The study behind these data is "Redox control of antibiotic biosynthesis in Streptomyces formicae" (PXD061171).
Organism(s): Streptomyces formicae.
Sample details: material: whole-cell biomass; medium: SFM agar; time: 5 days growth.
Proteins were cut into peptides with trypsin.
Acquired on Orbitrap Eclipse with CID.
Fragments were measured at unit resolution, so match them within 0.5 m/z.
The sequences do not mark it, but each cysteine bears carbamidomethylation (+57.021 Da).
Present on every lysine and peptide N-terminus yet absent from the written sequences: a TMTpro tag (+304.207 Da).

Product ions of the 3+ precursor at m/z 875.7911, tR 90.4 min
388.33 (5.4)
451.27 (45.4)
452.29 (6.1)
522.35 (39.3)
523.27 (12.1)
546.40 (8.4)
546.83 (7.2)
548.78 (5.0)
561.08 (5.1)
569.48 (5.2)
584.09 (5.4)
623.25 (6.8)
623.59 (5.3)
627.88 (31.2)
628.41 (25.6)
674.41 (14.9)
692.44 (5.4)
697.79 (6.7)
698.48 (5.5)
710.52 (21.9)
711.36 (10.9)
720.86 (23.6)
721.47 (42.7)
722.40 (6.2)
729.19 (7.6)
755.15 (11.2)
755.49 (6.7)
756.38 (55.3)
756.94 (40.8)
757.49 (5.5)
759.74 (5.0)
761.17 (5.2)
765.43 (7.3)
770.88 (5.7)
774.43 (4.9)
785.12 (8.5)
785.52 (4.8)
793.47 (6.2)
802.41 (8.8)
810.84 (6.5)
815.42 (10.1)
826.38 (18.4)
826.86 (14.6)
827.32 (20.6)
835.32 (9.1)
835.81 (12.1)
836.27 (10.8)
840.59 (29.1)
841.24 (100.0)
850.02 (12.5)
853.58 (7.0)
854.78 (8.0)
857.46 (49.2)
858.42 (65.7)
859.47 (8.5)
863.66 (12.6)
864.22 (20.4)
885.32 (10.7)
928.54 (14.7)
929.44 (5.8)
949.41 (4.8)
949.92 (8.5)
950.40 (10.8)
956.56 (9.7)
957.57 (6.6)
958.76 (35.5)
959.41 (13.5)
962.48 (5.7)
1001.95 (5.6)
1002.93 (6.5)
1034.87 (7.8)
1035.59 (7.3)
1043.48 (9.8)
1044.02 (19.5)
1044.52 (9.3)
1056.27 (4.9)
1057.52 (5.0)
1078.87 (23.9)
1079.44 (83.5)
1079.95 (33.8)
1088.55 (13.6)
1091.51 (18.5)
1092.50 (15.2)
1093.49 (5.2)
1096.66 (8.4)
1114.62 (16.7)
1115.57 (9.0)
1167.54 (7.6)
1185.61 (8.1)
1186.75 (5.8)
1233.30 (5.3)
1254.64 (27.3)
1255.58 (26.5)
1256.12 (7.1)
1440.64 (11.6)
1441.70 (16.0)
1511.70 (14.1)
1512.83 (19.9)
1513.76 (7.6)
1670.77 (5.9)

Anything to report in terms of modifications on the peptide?
Yes. Mods: oxidation on M13.

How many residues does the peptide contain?
Its length is 17 residues.

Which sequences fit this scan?
YTPVYYYWAGTVM(+15.99)STAK (confidence 0.99)

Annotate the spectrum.
451.27 y1, 522.35 y2, 623.25 y3, 710.52 y4, 857.46 y5, 956.56 y6, 1057.52 y7, 1114.62 y8, 1185.61 y9, 1079.44 y16^2, 765.43 b4, 928.54 b5, 1091.51 b6, 546.40 b6^2, 1254.64 b7, 627.88 b7^2, 1440.64 b8, 720.86 b8^2, 1511.70 b9, 756.38 b9^2, 785.12 b10^2, 835.81 b11^2, 885.32 b12^2, 958.76 b13^2, 1001.95 b14^2, 692.44 y4-18, 548.78 y8-18^2, 840.59 y12-18^2, 826.38 b11-18^2, 949.41 b13-18^2, 1043.48 b15-18^2, 452.29 y1 iso1, 523.27 y2 iso1, 711.36 y4 iso1, 929.44 b5 iso1, 957.57 y6 iso1, 1092.50 b6 iso1, 1115.57 y8 iso1, 1186.75 y9 iso1, 1255.58 b7 iso1